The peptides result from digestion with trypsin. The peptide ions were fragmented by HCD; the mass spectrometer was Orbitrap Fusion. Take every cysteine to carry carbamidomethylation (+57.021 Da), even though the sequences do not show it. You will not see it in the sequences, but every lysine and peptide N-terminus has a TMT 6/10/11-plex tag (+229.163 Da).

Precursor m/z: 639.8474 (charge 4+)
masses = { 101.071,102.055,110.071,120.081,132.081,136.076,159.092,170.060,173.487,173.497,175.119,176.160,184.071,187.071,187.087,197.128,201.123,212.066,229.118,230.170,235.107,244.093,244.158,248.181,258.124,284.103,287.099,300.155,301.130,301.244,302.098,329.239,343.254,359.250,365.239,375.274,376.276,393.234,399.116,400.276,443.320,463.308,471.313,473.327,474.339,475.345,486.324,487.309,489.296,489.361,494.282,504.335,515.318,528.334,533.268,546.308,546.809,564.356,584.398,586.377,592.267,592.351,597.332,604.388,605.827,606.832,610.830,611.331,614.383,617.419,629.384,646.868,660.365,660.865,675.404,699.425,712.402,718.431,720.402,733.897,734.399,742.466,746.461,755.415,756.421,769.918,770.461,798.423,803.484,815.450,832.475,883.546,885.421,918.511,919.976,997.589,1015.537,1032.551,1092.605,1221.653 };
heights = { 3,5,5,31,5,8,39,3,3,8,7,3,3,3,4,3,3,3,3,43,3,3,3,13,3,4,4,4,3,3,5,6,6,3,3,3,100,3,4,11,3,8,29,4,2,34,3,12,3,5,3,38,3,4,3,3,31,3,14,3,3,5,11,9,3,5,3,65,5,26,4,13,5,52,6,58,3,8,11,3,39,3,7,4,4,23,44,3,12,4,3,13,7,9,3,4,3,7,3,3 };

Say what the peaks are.
y_1 +K at 376.276, y_2 +V at 475.345, y_3 +E at 604.388, y_4 +N at 718.431, y_5 +N at 832.475, b_4++ at 489.296, b_5 +D at 1092.605, b_5++ at 546.809, b_6 +E at 1221.653, b_6++ at 611.331, b_7++ +V at 660.865, b_8++ +F at 734.399, b_9++ +A at 769.918, b_11++ +WN at 919.976, y_1-NH3 at 359.250, y_3-H2O at 586.377, y_5-NH3 at 815.450, EV-CO internal at 201.123, EV internal at 229.118, NE internal at 244.093, AW internal at 258.124, WN internal at 301.130, immonium E at 102.055, immonium F at 120.081, immonium W at 159.092, whole tag at 230.170

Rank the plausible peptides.
* FKNEDEVFAWNNEVK (almost certain, 99%)

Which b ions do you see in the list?
b4, b5, b6, b7, b8, b9 and b11.

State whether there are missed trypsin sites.
1, on the C-terminal side of K2.

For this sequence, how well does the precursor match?
The theoretical m/z is 639.8480, which gives an error of -0.9 ppm.